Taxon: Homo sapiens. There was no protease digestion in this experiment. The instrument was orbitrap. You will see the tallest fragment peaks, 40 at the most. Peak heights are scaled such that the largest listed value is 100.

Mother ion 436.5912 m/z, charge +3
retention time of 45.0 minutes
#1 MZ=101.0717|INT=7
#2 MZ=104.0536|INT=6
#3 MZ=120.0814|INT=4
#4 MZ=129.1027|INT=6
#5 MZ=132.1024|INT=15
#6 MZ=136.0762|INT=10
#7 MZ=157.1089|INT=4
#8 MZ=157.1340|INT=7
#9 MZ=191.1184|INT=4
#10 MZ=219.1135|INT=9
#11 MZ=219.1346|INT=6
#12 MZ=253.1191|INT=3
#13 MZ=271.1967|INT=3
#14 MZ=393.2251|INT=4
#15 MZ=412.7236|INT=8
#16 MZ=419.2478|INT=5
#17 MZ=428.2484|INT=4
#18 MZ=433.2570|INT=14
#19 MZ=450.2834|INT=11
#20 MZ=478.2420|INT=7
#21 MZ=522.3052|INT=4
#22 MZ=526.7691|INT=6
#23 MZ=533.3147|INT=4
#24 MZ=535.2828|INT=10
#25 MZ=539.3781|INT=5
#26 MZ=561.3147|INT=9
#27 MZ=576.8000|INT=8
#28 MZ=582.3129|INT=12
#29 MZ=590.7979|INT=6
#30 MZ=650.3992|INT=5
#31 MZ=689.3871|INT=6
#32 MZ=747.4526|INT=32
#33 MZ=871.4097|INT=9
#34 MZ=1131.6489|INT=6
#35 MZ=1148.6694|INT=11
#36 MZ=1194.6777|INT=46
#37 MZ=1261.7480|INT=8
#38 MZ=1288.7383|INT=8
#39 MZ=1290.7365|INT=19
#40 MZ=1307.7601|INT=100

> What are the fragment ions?
y1: 132.1024
y4: 522.3052
y5: 650.3992
y6: 747.4526
b3: 433.2570
b4: 561.3147
parent: 1307.7601
immonium Q: 101.0717
immonium Y: 136.0762

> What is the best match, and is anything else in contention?
* RIYQPKRYAL - near certain, 99%